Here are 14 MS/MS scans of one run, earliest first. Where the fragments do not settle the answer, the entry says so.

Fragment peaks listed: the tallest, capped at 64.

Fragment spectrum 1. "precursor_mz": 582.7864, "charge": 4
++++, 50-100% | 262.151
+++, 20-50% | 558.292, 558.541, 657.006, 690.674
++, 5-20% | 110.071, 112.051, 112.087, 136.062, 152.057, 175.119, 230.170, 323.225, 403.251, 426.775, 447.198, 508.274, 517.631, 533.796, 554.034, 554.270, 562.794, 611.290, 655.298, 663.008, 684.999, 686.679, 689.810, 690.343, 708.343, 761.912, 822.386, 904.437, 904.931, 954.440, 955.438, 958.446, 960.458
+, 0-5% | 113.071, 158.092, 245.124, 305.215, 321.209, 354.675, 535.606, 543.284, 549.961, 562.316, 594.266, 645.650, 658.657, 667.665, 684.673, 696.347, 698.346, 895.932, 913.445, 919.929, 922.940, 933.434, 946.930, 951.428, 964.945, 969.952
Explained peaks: 175.119 = y1 +R; 262.151 = y2 +S; 611.290 = y5 +PHD; 708.343 = y6 +P; 354.675 = y6^2; 822.386 = y7 +N; 951.428 = y8 +E; 554.270 = y9^2 +R; 655.298 = y11^2 +SD; 426.775 = b2^2 +[TMTpro]-K[TMTpro]D; 158.092 = y1-NH3; 245.124 = y2-NH3; 594.266 = y5-NH3; 689.810 = y12-H3PO4^2; 562.316 = b5-H3PO4^2; 761.912 = b8-H3PO4^2; 558.292 = precursor-H3PO4^4; 447.198 = int PPHD; 110.071 = immonium H; 112.087 = immonium R-NH3; 305.215 = whole tag; 558.541 = precursor-H3PO4^4 iso1
Peptide: [TMTpro]-K[TMTpro]DS[Phospho]SDRENPPHDSR [0.90] / [TMTpro]-K[TMTpro]DSS[Phospho]DRENPPHDSR [0.10]
The site of the modification is ambiguous.
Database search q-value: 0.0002

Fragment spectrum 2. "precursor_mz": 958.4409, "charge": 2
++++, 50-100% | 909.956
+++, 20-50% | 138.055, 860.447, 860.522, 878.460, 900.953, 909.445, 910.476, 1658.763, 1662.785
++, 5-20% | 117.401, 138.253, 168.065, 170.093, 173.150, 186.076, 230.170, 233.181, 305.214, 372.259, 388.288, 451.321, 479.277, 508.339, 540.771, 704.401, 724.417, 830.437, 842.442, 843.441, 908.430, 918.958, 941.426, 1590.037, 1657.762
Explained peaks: 451.321 = y1 +K[TMTpro]; 508.339 = y2 +G; 724.417 = y4 +SE; 910.476 = y6 +GE; 479.277 = b2 +[TMTpro]-SS; 908.430 = b7-H3PO4; 909.445 = precursor-H3PO4^2; 305.214 = whole tag
Peptide: [TMTpro]-SSS[Phospho]SASDGESEGK[TMTpro] [0.45] / [TMTpro]-SSSS[Phospho]ASDGESEGK[TMTpro] [0.30] / [TMTpro]-SSSSAS[Phospho]DGESEGK[TMTpro] [0.10]
The site of the modification is ambiguous.

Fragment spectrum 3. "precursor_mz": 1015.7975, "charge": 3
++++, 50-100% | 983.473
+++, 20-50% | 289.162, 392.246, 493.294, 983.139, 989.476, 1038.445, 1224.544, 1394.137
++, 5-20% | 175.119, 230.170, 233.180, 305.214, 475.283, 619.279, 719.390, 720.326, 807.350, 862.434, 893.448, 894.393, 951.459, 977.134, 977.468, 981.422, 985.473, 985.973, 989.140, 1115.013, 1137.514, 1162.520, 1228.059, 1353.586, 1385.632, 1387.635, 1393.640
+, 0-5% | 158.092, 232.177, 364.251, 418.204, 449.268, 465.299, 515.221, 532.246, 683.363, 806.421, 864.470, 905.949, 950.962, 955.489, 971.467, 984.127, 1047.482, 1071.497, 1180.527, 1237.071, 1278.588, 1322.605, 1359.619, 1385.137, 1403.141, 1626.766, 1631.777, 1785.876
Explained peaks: 175.119 = y1 +R; 289.162 = y3 +GG; 418.204 = y4 +E; 532.246 = y5 +N; 619.279 = y6 +S; 720.326 = y7 +T; 894.393 = y9 +SS; 981.422 = y10 +S; 1038.445 = y11 +G; 1137.514 = y12 +V; 1224.544 = y13 +S; 1353.586 = y14 +E; 1785.876 = y15 +K[TMTpro]; 893.448 = y15^2; 950.962 = y16^2 +D; 392.246 = b1 +[TMTpro]-S; 493.294 = b2 +T; 719.390 = b4 +PE; 806.421 = b5 +S; 158.092 = y1-NH3; 515.221 = y5-NH3; 985.473 = y17-H3PO4^2; 1071.497 = y19-H3PO4^2; 1115.013 = y20-H3PO4^2; 1228.059 = y22-H3PO4^2; 1278.588 = y23-H3PO4^2; 475.283 = b2-H2O; 1047.482 = b8-H3PO4; 1162.520 = b9-H3PO4; 862.434 = b11-H3PO4^2; 905.949 = b12-H3PO4^2; 955.489 = b13-H3PO4^2; 364.251 = a1; 465.299 = a2; 983.139 = precursor-H3PO4^3; 305.214 = whole tag; 951.459 = y16^2 iso1; 983.473 = precursor-H3PO4^3 iso1; 985.973 = y17-H3PO4^2 iso1
Peptide: [TMTpro]-STPESGDS[Phospho]DK[TMTpro]ESVGSSSTSNEGGR [0.99]
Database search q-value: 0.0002

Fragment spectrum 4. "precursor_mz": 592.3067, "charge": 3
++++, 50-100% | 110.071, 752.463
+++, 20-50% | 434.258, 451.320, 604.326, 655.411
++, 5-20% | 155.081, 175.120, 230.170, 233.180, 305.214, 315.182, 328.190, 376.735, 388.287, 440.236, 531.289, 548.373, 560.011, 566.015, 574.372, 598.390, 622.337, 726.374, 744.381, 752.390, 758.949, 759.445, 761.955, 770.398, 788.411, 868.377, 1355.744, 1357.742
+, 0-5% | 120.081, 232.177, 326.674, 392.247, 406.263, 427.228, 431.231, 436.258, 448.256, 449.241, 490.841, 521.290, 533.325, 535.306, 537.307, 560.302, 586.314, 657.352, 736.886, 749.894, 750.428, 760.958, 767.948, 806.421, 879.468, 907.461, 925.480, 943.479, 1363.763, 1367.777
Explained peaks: 451.320 = y1 +K[TMTpro]; 598.390 = y2 +F; 655.411 = y3 +G; 752.463 = y4 +P; 376.735 = y4^2; 537.307 = y7^2 +PSH; 434.258 = b1 +[TMTpro]-E; 535.306 = b2 +T; 622.337 = y9-H3PO4^2; 604.326 = b3-H3PO4; 788.411 = b5-H3PO4; 868.377 = b5-H2O; 925.480 = b6-H3PO4; 406.263 = a1; 155.081 = int PG; 110.071 = immonium H; 120.081 = immonium F; 305.214 = whole tag
Peptide: [TMTpro]-ETS[Phospho]PSHPGFK[TMTpro] [0.98]
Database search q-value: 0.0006

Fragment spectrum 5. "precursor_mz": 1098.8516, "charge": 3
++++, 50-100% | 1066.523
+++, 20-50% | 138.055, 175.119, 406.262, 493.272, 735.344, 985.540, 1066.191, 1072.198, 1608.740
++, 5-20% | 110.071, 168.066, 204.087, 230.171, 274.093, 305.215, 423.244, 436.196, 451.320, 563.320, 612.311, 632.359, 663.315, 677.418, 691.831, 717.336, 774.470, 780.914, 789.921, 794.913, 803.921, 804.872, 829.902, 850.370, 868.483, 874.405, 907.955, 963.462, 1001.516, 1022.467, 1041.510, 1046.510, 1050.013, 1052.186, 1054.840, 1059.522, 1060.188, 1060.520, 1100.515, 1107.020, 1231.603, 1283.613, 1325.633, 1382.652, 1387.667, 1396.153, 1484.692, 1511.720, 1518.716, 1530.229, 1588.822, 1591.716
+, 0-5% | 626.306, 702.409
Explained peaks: 175.119 = y1 +R; 735.344 = y6; 850.370 = y7 +D; 963.462 = y8 +L; 1100.515 = y9 +H; 1325.633 = y12 +PGA; 663.315 = y12^2; 1382.652 = y13 +G; 691.831 = y13^2; 1608.740 = y15 +PE; 804.872 = y15^2; 1022.467 = y20^2; 406.262 = b1 +[TMTpro]-T; 632.359 = b3 +PE; 423.244 = b5^2 +GR; 626.306 = b9^2; 717.336 = y6-H2O; 1591.716 = y15-NH3; 1396.153 = y28-H3PO4^2; 985.540 = b7-H3PO4; 493.272 = b7-H3PO4^2; 1387.667 = b11-H2O; 1588.822 = b14-H3PO4; 794.913 = b14-H3PO4^2; 907.955 = b16-H3PO4^2; 1231.603 = b23-H3PO4^2; 1066.191 = precursor-H3PO4^3; 436.196 = int PGSGH; 110.071 = immonium H; 305.215 = whole tag; 1066.523 = precursor-H3PO4^3 iso1
Peptide: [TMTpro]-TPEGRAS[Phospho]PAPGSGHPEGPGAHLDMNSLDR [0.99]
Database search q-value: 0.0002

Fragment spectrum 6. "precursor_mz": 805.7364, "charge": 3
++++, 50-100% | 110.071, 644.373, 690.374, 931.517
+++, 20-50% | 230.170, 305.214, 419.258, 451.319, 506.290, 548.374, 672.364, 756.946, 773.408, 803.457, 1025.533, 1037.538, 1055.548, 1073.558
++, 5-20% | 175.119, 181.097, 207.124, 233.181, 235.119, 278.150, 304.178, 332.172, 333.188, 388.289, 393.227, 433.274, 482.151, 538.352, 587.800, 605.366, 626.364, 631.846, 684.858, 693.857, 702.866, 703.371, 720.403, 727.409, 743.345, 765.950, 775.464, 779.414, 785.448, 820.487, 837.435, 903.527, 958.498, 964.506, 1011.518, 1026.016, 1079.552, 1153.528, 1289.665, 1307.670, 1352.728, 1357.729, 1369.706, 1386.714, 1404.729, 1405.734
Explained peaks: 175.119 = y1 +R; 333.188 = y3 +AS; 644.373 = y6 +PTL; 1153.528 = y11; 419.258 = b1 +[TMTpro]-N; 506.290 = b2 +S; 690.374 = b4 +PS; 803.457 = b5 +L; 931.517 = b6 +Q; 631.846 = b9^2 +PPH; 626.364 = y6-H2O; 727.409 = y7-H3PO4; 958.498 = y10-H3PO4; 1055.548 = y11-H3PO4; 1289.665 = y13-H3PO4; 1386.714 = y14-H3PO4; 693.857 = y14-H3PO4^2; 672.364 = b4-H2O; 785.448 = b5-H2O; 837.435 = b14-H3PO4^2; 775.464 = a5; 903.527 = a6; 207.124 = int PH-CO; 235.119 = int PH; 332.172 = int PPH; 110.071 = immonium H; 305.214 = whole tag
Peptide: [TMTpro]-NSPSLQPPHPGSST[Phospho]PTLASR [0.85] / [TMTpro]-NSPSLQPPHPGSS[Phospho]TPTLASR [0.05]
The site of the modification is ambiguous.

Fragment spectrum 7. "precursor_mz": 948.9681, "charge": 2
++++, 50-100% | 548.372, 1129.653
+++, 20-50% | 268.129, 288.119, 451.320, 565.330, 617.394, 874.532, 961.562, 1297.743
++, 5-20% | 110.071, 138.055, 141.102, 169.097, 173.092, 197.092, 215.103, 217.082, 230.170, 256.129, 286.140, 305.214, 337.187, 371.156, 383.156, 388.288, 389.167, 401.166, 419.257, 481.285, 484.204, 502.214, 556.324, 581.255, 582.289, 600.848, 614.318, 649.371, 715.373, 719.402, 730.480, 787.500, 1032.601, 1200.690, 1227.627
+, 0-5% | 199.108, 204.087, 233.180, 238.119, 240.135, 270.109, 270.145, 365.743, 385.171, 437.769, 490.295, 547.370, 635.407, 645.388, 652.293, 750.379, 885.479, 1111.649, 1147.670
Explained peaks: 451.320 = y1 +K[TMTpro]; 548.372 = y2 +P; 715.373 = y3 +S[Phospho]; 885.479 = y5 +GL; 1227.627 = y9; 614.318 = y9^2; 215.103 = b2 +[Acetyl]-AT; 286.140 = b3 +A; 401.166 = b4 +D; 502.214 = b5 +T; 617.394 = y3-H3PO4; 730.480 = y4-H3PO4; 787.500 = y5-H3PO4; 874.532 = y6-H3PO4; 961.562 = y7-H3PO4; 1032.601 = y8-H3PO4; 1129.653 = y9-H3PO4; 565.330 = y9-H3PO4^2; 1200.690 = y10-H3PO4; 600.848 = y10-H3PO4^2; 1297.743 = y11-H3PO4; 649.371 = y11-H3PO4^2; 197.092 = b2-H2O; 268.129 = b3-H2O; 383.156 = b4-H2O; 484.204 = b5-H2O; 581.255 = b6-H2O; 652.293 = b7-H2O; 141.102 = int PA-CO; 169.097 = int PA; 173.092 = int TA; 199.108 = int TP; 217.082 = int DT; 238.119 = int PAS-H2O; 240.135 = int APA; 256.129 = int PAS; 270.109 = int TAD-H2O; 270.145 = int TPA; 288.119 = int TAD; 337.187 = int PAPA; 385.171 = int ADTP; 389.167 = int TADT; 305.214 = whole tag
Peptide: [Acetyl]-ATADTPAPASSGLS[Phospho]PK[TMTpro] [0.99]
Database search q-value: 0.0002

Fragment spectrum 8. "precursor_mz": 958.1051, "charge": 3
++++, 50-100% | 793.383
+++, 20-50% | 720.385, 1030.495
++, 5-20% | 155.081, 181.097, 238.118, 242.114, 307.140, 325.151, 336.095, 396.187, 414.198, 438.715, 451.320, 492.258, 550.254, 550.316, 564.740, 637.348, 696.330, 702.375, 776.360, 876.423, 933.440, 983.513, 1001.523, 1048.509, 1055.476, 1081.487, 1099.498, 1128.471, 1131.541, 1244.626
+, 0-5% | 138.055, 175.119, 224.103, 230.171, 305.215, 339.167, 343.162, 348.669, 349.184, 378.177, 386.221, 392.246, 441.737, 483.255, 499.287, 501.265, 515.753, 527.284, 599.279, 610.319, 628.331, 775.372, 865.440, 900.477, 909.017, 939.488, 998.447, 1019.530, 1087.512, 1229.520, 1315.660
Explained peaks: 175.119 = y1 +R; 349.184 = y3 +SS; 599.279 = y5 +SY; 696.330 = y6 +P; 348.669 = y6^2; 793.383 = y7 +P; 1128.471 = y10 +PGT[Phospho]; 564.740 = y10^2; 1229.520 = y11 +T; 392.246 = b1 +[TMTpro]-S; 550.316 = b3 +GT; 637.348 = b4 +S; 775.372 = y7-H2O; 776.360 = y7-NH3; 876.423 = y8-H3PO4; 438.715 = y8-H3PO4^2; 933.440 = y9-H3PO4; 1030.495 = y10-H3PO4; 515.753 = y10-H3PO4^2; 1131.541 = y11-H3PO4; 1244.626 = y12-H3PO4; 1315.660 = y13-H3PO4; 720.385 = b5-H3PO4; 998.447 = b7-H2O; 1019.530 = b8-H3PO4; 1099.498 = b8-H2O; 155.081 = int PG; 224.103 = int PGS-H2O; 242.114 = int PGS; 336.095 = int PGT[Phospho]; 343.162 = int TPGS; 414.198 = int PGSTA; 527.284 = int PGSTAI; 305.215 = whole tag
Peptide: [TMTpro]-SGTST[Phospho]PTTPGSTAITPGT[Phospho]PPSYSSR [0.95]

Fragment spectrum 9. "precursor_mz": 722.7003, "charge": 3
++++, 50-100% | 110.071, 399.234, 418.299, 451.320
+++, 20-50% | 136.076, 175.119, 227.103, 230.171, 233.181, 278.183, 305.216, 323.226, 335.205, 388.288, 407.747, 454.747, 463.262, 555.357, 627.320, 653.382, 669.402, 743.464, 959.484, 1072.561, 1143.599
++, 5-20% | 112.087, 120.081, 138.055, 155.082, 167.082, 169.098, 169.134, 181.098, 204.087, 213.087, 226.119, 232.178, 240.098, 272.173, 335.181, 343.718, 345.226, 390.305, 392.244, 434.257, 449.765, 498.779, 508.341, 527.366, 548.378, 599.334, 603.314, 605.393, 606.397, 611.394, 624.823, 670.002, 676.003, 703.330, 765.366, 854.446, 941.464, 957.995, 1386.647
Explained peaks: 175.119 = y1 +R; 345.226 = y3 +GL; 603.314 = y5 +EE; 418.299 = b1 +[TMTpro]-L; 555.357 = b2 +H; 278.183 = b2^2; 669.402 = b3 +N; 335.205 = b3^2; 399.234 = b4^2 +Q; 463.262 = b5^2 +Q; 498.779 = b6^2 +A; 959.484 = y9-H3PO4; 1072.561 = y10-H3PO4; 1143.599 = y11-H3PO4; 454.747 = b5-NH3^2; 390.305 = a1; 527.366 = a2; 110.071 = immonium H; 112.087 = immonium R-NH3; 305.216 = whole tag
Peptide: [TMTpro]-LHNQQALSS[Phospho]SIEEGLR [0.40] / [TMTpro]-LHNQQALSSS[Phospho]IEEGLR [0.30] / [TMTpro]-LHNQQALS[Phospho]SSIEEGLR [0.25]
The site of the modification is ambiguous.

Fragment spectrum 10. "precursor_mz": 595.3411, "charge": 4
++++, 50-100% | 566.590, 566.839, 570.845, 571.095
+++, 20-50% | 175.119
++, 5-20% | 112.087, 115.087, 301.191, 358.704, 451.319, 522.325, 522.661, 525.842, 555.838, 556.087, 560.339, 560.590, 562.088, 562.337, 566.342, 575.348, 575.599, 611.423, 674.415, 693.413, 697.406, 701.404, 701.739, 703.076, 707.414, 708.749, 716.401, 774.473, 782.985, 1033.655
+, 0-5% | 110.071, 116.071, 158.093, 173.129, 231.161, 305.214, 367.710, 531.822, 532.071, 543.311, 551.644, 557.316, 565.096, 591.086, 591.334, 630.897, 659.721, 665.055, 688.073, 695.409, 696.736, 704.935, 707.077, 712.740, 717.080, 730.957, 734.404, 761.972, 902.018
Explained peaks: 175.119 = y1 +R; 611.423 = y5; 525.842 = y9^2; 782.985 = y14^2; 522.325 = y14^3; 231.161 = b1^2 +[TMTpro]-R; 158.093 = y1-NH3; 1033.655 = y9-NH3; 630.897 = y11-NH3^2; 674.415 = y12-NH3^2; 730.957 = y13-NH3^2; 774.473 = y14-NH3^2; 301.191 = b3-H3PO4^2; 716.401 = b4-H3PO4; 358.704 = b4-H3PO4^2; 570.845 = precursor-H3PO4^4; 591.086 = precursor-NH3^4; 112.087 = immonium R-NH3; 305.214 = whole tag; 522.661 = y14^3 iso1; 571.095 = precursor-H3PO4^4 iso1; 591.334 = precursor-NH3^4 iso1
Peptide: [TMTpro]-RAS[Phospho]DSLSARPSVRPLLLR [0.75] / [TMTpro]-RASDS[Phospho]LSARPSVRPLLLR [0.05] / [TMTpro]-RASDSLS[Phospho]ARPSVRPLLLR [0.05]
The site of the modification is ambiguous.

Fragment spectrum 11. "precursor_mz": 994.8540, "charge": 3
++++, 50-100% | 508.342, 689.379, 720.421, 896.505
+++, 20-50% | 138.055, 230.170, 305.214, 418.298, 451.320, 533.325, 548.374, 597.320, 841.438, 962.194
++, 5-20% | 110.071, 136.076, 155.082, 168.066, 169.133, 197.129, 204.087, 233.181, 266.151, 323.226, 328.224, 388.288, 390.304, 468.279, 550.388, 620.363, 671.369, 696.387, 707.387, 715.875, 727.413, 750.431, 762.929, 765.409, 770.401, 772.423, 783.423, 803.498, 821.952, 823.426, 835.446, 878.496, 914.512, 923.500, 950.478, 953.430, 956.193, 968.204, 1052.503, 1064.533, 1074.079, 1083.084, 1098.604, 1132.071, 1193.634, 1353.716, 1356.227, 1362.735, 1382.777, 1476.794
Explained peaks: 451.320 = y1 +K[TMTpro]; 508.342 = y2 +G; 720.421 = y4 +PD; 835.446 = y5 +D; 950.478 = y6 +D; 1382.777 = y7 +K[TMTpro]; 727.413 = y8^2 +A; 762.929 = y9^2 +A; 1098.604 = y16^2; 418.298 = b1 +[TMTpro]-L; 533.325 = b2 +D; 620.363 = b3 +S; 1132.071 = b16^2; 689.379 = b4-H3PO4; 953.430 = b6-H2O; 1052.503 = b7-H2O; 1083.084 = b16-H3PO4^2; 390.304 = a1; 962.194 = precursor-H3PO4^3; 305.214 = whole tag
Peptide: [TMTpro]-LDSS[Phospho]PSVSSTLAAK[TMTpro]DDPDGK[TMTpro] [0.95]
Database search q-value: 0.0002

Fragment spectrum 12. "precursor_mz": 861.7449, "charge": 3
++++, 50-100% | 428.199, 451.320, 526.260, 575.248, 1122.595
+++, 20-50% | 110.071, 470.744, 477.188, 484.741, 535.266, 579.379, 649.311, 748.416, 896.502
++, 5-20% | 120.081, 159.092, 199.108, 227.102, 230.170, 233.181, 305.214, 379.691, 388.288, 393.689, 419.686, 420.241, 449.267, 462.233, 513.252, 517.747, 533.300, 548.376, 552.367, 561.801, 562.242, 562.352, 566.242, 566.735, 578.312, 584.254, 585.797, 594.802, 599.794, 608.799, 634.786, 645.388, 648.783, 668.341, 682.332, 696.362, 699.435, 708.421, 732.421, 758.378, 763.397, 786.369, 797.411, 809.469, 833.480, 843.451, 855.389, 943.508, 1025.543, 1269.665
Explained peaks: 451.320 = y1 +K[TMTpro]; 579.379 = y2 +Q; 708.421 = y3 +E; 809.469 = y4 +T; 896.502 = y5 +S; 1025.543 = y6 +E; 1122.595 = y7 +P; 561.801 = y7^2; 1269.665 = y8 +F; 420.241 = b1 +[TMTpro]-D; 535.266 = b2 +D; 649.311 = b3 +N; 786.369 = b4 +H; 393.689 = b4^2; 477.188 = b5^2 +S[Phospho]; 584.254 = b7^2 +LT; 562.352 = y2-NH3; 855.389 = b5-H3PO4; 428.199 = b5-H3PO4^2; 484.741 = b6-H3PO4^2; 575.248 = b7-H2O^2; 608.799 = b8-H3PO4^2; 648.783 = b8-H2O^2; 682.332 = b9-H3PO4^2; 758.378 = a4; 199.108 = int PE-CO; 227.102 = int PE; 110.071 = immonium H; 120.081 = immonium F; 305.214 = whole tag
Peptide: [TMTpro]-DDNHS[Phospho]LTFFPESTEQK[TMTpro] [0.99]
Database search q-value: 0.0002

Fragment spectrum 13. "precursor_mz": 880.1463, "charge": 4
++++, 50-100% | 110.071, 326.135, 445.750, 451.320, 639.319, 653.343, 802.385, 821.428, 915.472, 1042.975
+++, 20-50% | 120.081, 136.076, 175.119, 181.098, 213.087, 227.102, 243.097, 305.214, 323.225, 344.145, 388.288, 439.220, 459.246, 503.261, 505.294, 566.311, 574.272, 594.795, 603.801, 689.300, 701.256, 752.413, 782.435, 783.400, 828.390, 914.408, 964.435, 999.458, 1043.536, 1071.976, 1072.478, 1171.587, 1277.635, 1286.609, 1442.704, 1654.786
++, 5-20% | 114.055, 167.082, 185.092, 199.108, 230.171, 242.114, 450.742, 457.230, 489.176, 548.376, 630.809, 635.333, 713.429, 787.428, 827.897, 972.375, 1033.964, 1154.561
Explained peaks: 175.119 = y1 +R; 459.246 = y3 +FH; 574.272 = y4 +D; 689.300 = y5 +D; 802.385 = y6 +L; 915.472 = y7 +L; 1043.536 = y8 +Q; 1171.587 = y9 +Q; 1286.609 = y10 +D; 1442.704 = y12 +GV; 1654.786 = y14 +PD; 827.897 = y14^2; 1071.976 = y19^2; 566.311 = b3 +[TMTpro]-SSS; 653.343 = b4 +S; 752.413 = b5 +V; 1154.561 = y9-NH3; 635.333 = b4-H2O; 821.428 = b6-H3PO4; 1277.635 = b11-H3PO4; 167.082 = int PS-H2O; 185.092 = int PS; 213.087 = int PD; 242.114 = int PGS; 344.145 = int LDD; 457.230 = int LLDD; 489.176 = int PGSC[Carbamidomethyl]S; 110.071 = immonium H; 120.081 = immonium F; 305.214 = whole tag; 1072.478 = y19^2 iso1
Peptide: [TMTpro]-SSSSVS[Phospho]PSSNAPGSC[Carbamidomethyl]SPDGVDQQLLDDFHR [0.98]

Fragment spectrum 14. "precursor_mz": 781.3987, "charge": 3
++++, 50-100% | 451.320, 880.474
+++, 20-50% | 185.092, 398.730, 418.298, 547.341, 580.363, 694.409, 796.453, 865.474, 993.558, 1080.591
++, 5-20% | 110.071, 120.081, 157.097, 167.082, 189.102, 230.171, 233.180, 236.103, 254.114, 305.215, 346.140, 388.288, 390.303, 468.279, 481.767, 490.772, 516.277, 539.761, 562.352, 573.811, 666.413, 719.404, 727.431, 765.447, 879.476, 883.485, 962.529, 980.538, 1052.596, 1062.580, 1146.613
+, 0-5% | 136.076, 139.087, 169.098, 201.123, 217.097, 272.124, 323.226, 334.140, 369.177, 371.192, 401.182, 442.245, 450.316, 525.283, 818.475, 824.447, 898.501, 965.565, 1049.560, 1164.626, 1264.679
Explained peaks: 451.320 = y1 +K[TMTpro]; 580.363 = y2 +E; 727.431 = y3 +F; 539.761 = y6^2 +PSS[Phospho]; 418.298 = b1 +[TMTpro]-I; 547.341 = b2 +E; 694.409 = b3 +F; 765.447 = b4 +A; 880.474 = b5 +D; 993.558 = b6 +L; 1080.591 = b7 +S; 1264.679 = b9 +PS; 562.352 = y2-H2O; 796.453 = y4-H3PO4; 398.730 = y4-H3PO4^2; 883.485 = y5-H3PO4; 442.245 = y5-H3PO4^2; 980.538 = y6-H3PO4; 490.772 = y6-H3PO4^2; 1164.626 = y8-H3PO4; 1062.580 = b7-H2O; 390.303 = a1; 666.413 = a3; 965.565 = a6; 1052.596 = a7; 157.097 = int SP-CO; 167.082 = int SP-H2O; 185.092 = int SP; 201.123 = int LS; 254.114 = int SPS-H2O; 272.124 = int SPS; 334.140 = int FAD; 369.177 = int SPSP; 120.081 = immonium F; 305.215 = whole tag
Peptide: [TMTpro]-IEFADLSPSPSS[Phospho]FEK[TMTpro] [0.90] / [TMTpro]-IEFADLSPSPS[Phospho]SFEK[TMTpro] [0.05]
The site of the modification is ambiguous.
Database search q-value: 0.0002

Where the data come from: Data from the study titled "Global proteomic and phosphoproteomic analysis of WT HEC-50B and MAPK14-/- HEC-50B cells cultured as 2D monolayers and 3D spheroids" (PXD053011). Species of origin: Homo sapiens. Sample conditions: strain: HEC-50B; material: cells; time: 12 days culture; extract: phosphopeptides (Fe-NTA enrichment); mixed conditions: wild type and MAPK14 knockout, 2D monolayer and 3D spheroid; fraction: 4. Proteolysis: trypsin. Spectra were acquired by HCD fragmentation; the instrument was Orbitrap Exploris 480.